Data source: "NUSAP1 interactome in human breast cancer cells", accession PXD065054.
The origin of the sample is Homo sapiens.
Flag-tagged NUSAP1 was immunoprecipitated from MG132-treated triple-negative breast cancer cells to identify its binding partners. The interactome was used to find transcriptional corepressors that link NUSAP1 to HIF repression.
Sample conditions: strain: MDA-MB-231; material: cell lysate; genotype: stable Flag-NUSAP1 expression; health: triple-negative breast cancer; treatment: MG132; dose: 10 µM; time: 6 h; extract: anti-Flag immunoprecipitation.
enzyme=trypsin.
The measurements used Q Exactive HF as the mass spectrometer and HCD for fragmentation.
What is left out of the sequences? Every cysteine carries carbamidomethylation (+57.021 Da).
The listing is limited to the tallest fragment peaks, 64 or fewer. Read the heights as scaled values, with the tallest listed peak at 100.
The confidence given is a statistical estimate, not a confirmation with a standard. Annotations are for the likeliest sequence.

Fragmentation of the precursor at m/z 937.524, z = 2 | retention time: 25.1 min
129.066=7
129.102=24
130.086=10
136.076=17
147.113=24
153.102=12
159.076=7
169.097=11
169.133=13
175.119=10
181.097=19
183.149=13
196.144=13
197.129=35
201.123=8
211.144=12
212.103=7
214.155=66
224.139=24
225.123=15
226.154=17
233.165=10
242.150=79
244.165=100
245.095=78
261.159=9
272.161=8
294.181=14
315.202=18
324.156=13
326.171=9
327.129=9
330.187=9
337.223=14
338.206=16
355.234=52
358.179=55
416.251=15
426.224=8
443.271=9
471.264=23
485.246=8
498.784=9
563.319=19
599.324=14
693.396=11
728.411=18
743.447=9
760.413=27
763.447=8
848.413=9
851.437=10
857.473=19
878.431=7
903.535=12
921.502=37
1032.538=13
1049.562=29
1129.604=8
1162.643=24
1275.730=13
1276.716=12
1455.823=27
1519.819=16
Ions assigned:
- 147.113: y1 +K
- 244.165: y2 +P
- 315.202: y3 +A
- 416.251: y4 +T
- 563.319: y5 +F
- 921.502: y9
- 1049.562: y10 +Q
- 1162.643: y11 +L
- 1275.730: y12 +L
- 1519.819: y14 +PM(+15.99)
- 760.413: y14 2+
- 242.150: b2 +QL
- 355.234: b3 +L
- 599.324: b5 +PM(+15.99)
- 129.102: y1-H2O
- 130.086: y1-NH3
- 226.154: y2-H2O
- 1032.538: y10-NH3
- 1455.823: y14-CH4SO
- 728.411: y14-CH4SO 2+
- 224.139: b2-H2O
- 225.123: b2-NH3
- 337.223: b3-H2O
- 338.206: b3-NH3
- 214.155: a2
- 159.076: internal-GT
- 169.097: internal-AP
- 183.149: internal-LP-CO
- 201.123: internal-SI
- 211.144: internal-LP
- 233.165: internal-IF-CO
- 245.095: internal-PM(+15.99)
- 261.159: internal-IF
- 358.179: internal-LPM(+15.99)
- 471.264: internal-LLPM(+15.99)
Ranking:
1) QLLPM(+15.99)LLQGTSIFTAPK, probability 99%
Modified residues: oxidation on M5 | Elemental formula: C86H144N20O24S | Calculated mass: 1873.0383 Da | Intensity explained: 74% | Bonds covered: 11 of 16 | Order taken from the database: Q1-L2, P4-M5, G9-I12